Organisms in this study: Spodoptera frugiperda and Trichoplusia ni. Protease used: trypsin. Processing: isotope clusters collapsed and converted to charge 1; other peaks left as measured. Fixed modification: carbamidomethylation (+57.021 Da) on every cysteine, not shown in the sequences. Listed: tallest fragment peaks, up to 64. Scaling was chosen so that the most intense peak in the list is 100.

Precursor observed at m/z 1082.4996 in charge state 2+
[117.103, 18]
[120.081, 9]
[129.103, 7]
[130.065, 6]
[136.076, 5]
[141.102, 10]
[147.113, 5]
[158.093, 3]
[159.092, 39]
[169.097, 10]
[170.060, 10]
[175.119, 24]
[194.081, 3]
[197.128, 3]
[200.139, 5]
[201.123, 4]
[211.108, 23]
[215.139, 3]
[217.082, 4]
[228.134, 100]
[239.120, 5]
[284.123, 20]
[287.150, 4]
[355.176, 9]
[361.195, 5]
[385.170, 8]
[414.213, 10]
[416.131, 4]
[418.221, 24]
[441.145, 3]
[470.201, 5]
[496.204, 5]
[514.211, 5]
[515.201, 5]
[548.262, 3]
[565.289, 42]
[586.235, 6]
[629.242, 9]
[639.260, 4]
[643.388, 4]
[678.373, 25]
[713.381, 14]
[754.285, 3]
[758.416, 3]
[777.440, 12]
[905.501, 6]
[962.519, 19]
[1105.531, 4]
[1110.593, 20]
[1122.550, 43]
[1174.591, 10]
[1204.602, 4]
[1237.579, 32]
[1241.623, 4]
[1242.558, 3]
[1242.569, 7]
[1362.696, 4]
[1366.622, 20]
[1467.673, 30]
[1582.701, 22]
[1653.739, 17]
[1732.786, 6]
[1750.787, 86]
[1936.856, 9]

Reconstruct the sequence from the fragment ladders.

Precursor at m/z 1082.4996 and 2+, hence neutral mass 2162.985 Da.

y series read C-terminus first; origin at water plus a proton (19.018):
y1 175.119: +156.101 = R
y2 361.195: +186.076 = W
y3 418.221: +57.026 = G
y4 565.289: +147.068 = F
y5 678.373: +113.084 = L/I
y6 777.440: +99.067 = V
y7 905.501: +128.061 = Q
y8 962.519: +57.018 = G
y9 1122.550: +160.031 = C(+57.02)
y10 1237.579: +115.029 = D
y11 1366.622: +129.043 = E
y12 1467.673: +101.051 = T
y13 1582.701: +115.028 = D
y14 1653.739: +71.038 = A
y15 1750.787: +97.048 = P
y16 1936.856: +186.069 = W
Last y -> MH+ (whole peptide): 227.14 = a gap that fits A + R, or L/I + N, or Q + V (order open)

b ions in order from the N-terminus, measured from a proton (1.007):
b2 228.134: +227.127 = a gap that fits A + R, or L/I + N, or Q + V (order open)
b3 414.213: +186.079 = W

Reading, N- to C-terminus: <gap 227.127>WPADTEDCGQVLFGWR (unresolved stretches are given as masses). I and L are not distinguished.

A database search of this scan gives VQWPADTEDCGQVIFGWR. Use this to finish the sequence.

Gap 227.127 -> VQ (227.127)
Its calculated mass is 2162.984 Da, and the precursor gives 2162.985.

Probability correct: 99%
What each peak is: 120.081 imm. F; 141.102 internal PA-CO; 158.093 y1-NH3; 159.092 imm. W; 169.097 internal PA; 175.119 y1; 200.139 a2; 211.108 b2-NH3; 217.082 internal DT; 228.134 b2; 284.123 internal PAD; 355.176 internal WPA; 361.195 y2; 385.170 internal PADT; 414.213 b3; 418.221 y3; 470.201 internal WPAD; 548.262 y4-NH3; 565.289 y4; 629.242 internal PADTED; 678.373 y5; 777.440 y6; 905.501 y7; 962.519 y8; 1105.531 y9-NH3; 1122.550 y9; 1237.579 y10; 1366.622 y11; 1467.673 y12; 1582.701 y13; 1653.739 y14; 1732.786 y15-H2O; 1750.787 y15; 1936.856 y16